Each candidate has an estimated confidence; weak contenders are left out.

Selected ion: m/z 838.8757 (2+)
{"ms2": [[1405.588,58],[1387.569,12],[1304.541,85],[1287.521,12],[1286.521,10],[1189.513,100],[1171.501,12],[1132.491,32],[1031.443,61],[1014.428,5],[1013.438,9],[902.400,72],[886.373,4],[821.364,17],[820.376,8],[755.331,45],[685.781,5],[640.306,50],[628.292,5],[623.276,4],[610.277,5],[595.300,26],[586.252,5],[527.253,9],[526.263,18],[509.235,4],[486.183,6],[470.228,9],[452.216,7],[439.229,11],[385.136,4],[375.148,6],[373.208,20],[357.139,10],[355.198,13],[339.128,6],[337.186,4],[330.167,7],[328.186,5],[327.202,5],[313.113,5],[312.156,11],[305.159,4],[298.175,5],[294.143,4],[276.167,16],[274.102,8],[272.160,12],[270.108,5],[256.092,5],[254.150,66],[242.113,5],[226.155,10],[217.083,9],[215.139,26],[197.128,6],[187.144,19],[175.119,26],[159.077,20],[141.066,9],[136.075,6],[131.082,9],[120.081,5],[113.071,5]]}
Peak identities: 175.119: y1 +R, 276.167: y2 +T, 439.229: y3 +Y, 526.263: y4 +S, 640.306: y5 +N, 755.331: y6 +D, 902.400: y7 +F, 1031.443: y8 +E, 1132.491: y9 +T, 1189.513: y10 +G, 1304.541: y11 +D, 1405.588: y12 +T, 159.077: b2 +GT, 272.160: b3 +L, 373.208: b4 +T, 509.235: y4-17, 623.276: y5-17, 1013.438: y8-18, 1171.501: y10-18, 586.252: y10-18^2, 1286.521: y11-18, 1287.521: y11-17, 1387.569: y12-18, 141.066: b2-18, 254.150: b3-18, 355.198: b4-18, 470.228: b5-18, 628.292: b7-18, 131.082: a2, 187.144: int TL-28, 197.128: int TL-18, 215.139: int TL, 217.083: int TD, 256.092: int TDG-18, 274.102: int TDG, 312.156: int LTD-18, 330.167: int LTD, 375.148: int TDGT, 120.081: Imm-F, 136.075: Imm-Y
Best hit: GTLTDGTEFDNSYTR
Est. probability: 0.99
Also possible: none
Modifications: none; Elemental formula: C70H105N19O29; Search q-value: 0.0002; Residues whose order the peaks leave open: G1-T2

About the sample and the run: Digest: trypsin. The measurements were made on Q Exactive.